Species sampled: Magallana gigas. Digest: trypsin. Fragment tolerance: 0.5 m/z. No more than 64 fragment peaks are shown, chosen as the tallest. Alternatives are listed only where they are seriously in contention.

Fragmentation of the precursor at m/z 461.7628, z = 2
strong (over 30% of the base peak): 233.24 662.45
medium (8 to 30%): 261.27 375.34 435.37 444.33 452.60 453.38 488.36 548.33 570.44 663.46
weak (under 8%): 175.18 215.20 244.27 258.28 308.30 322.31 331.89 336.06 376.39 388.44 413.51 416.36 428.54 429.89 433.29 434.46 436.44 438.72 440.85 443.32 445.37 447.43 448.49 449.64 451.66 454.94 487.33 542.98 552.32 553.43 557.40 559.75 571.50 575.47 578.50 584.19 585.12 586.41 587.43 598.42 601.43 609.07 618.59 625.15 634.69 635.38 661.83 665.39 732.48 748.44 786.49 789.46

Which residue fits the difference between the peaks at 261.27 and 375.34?
Spacing 114.07 -> asparagine (N), residue mass 114.04.

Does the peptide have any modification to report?
Yes, modified as follows: oxidation on M6.

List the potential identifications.
FINILM(ox)R
Confidence: 99%

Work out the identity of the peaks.
- 175.18: y1
- 233.24: a2
- 244.27: b2-NH3
- 261.27: b2
- 322.31: y2
- 375.34: b3
- 376.39: b3 isotope
- 435.37: y3
- 436.44: y3 isotope
- 452.60: precursor-H2O^2
- 488.36: b4
- 548.33: y4
- 601.43: b5
- 662.45: y5
- 663.46: y5 isotope
- 748.44: b6

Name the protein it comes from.
Small ribosomal subunit protein uS7 domain-containing protein (A0A8W8JC09), residues 84 to 90; the same sequence is also encoded elsewhere (other genes: 1).

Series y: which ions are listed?
y1, y2, y3, y4 and y5.

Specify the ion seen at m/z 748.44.
Assignment for m/z 748.44: b6, i.e. the first 6 residues (FINILM), charge 1+.

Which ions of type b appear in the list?
b2, b3, b4, b5 and b6.